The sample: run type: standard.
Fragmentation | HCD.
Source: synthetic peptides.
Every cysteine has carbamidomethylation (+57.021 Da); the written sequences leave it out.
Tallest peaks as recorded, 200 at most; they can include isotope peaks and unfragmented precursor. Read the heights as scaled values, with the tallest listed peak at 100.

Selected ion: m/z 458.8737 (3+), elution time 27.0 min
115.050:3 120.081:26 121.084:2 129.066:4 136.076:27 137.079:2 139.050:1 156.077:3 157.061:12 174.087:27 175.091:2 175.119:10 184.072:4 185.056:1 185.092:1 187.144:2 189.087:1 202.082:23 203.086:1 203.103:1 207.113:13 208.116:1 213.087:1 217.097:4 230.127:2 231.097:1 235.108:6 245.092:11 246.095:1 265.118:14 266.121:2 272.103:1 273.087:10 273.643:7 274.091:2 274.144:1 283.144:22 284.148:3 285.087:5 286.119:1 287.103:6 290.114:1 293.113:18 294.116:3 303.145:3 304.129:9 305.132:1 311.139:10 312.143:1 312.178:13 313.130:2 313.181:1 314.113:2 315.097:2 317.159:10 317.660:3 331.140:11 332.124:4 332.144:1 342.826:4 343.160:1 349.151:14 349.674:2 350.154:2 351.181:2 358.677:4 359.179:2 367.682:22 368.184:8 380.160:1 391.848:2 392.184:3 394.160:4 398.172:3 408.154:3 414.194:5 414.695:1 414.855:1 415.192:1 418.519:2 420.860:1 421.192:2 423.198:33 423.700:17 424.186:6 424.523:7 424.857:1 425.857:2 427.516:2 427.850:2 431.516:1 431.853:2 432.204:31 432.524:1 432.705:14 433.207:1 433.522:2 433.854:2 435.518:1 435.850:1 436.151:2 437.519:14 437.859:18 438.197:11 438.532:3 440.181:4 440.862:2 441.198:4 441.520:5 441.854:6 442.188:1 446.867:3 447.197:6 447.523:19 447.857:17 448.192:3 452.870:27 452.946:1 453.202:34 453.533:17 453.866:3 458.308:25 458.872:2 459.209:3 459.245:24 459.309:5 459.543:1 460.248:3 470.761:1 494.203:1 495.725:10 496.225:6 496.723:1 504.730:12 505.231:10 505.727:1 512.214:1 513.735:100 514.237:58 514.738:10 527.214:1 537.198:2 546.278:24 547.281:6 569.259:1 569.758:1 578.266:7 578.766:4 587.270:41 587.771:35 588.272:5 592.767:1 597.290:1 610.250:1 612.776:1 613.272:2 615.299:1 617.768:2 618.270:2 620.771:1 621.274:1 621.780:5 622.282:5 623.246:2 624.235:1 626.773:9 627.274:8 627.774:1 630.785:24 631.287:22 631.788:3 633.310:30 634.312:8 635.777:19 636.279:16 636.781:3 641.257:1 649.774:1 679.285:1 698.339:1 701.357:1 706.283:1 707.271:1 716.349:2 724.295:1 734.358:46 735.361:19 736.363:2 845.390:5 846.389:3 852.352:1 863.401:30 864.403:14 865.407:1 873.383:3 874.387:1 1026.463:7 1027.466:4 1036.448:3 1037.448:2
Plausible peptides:
#1 NSFYETSSFHR | firm
Precursor mass error: -0.6 ppm
Backbone bonds with an ion: 10 of 10
Fragment ions: 513.735 -> y8++; 514.237 -> y8++ isotope; 734.358 -> y6; 587.270 -> y9++; 587.771 -> y9++ isotope; 453.202 -> parent-NH3+++; 423.198 -> y7-H2O++; 432.204 -> y7++; 633.310 -> y5; 863.401 -> y7; 452.870 -> parent-H2O+++; 174.087 -> a2; 136.076 -> imm Y; 120.081 -> imm F; 546.278 -> y4; 630.785 -> y10++; 202.082 -> b2; 283.144 -> int(FY-CO); 631.287 -> y10++ isotope; 367.682 -> y6++; 735.361 -> y6 isotope; 293.113 -> int(YE); 453.533 -> parent-NH3+++ isotope; 423.700 -> y7-H2O++ isotope; 349.151 -> b3; 265.118 -> int(YE-CO); 432.705 -> y7++ isotope; 864.403 -> y7 isotope; 207.113 -> int(SF-CO); 312.178 -> y2; 504.730 -> y8-H2O++; 331.140 -> b3-H2O; 505.231 -> y8-H2O++ isotope; 175.119 -> y1; 311.139 -> int(FY); 317.159 -> y5++; 514.738 -> y8++ 2nd isotope; 368.184 -> y6++ isotope; 634.312 -> y5 isotope; 1026.463 -> y8; 273.643 -> y4++; 578.266 -> y9-H2O++; 235.108 -> int(SF); 547.281 -> y4 isotope; 588.272 -> y9++ 2nd isotope; 621.780 -> y10-H2O++; 622.282 -> y10-H2O++ isotope; 845.390 -> y7-H2O; 578.766 -> y9-H2O++ isotope; 184.072 -> b2-H2O; 332.124 -> b3-NH3; 1027.466 -> y8 isotope; 394.160 -> int(YET); 217.097 -> int(SF-H2O); 342.826 -> y8+++; 440.181 -> int(FYE); 358.677 -> y6-H2O++; 317.660 -> y5++ isotope; 631.788 -> y10++ 2nd isotope; 284.148 -> int(FY-CO) isotope; 392.184 -> y9+++ isotope; 459.209 -> parent+++ isotope; 846.389 -> y7-H2O isotope; 453.866 -> parent-NH3+++ 2nd isotope; 398.172 -> int(SFY); 294.116 -> int(YE) isotope; 230.127 -> y3++; 391.848 -> y9+++; 736.363 -> y6 2nd isotope; 121.084 -> imm F isotope; 458.872 -> parent+++; 137.079 -> imm Y isotope; 350.154 -> b3 isotope; 623.246 -> b5-H2O; 266.121 -> int(YE-CO) isotope; 716.349 -> y6-H2O; 359.179 -> y6-H2O++ isotope; 175.091 -> a2 isotope; 313.181 -> y2 isotope; 185.056 -> b2-NH3; 512.214 -> b4; 208.116 -> int(SF-CO) isotope; 380.160 -> int(SFY-H2O); 231.097 -> int(ET); 312.143 -> int(FY) isotope; 343.160 -> y8+++ isotope; 213.087 -> int(ET-H2O); 494.203 -> b4-H2O; 332.144 -> b3-H2O isotope; 203.086 -> b2 isotope; 624.235 -> b5-NH3; 724.295 -> b6-H2O; 203.103 -> int(ET-CO); 527.214 -> int(SFYE); 189.087 -> int(TS); 420.860 -> y10+++; 641.257 -> b5; 459.543 -> parent+++ 2nd isotope; 615.299 -> y5-H2O; 433.207 -> y7++ 2nd isotope; 865.407 -> y7 2nd isotope; 274.144 -> y4++ isotope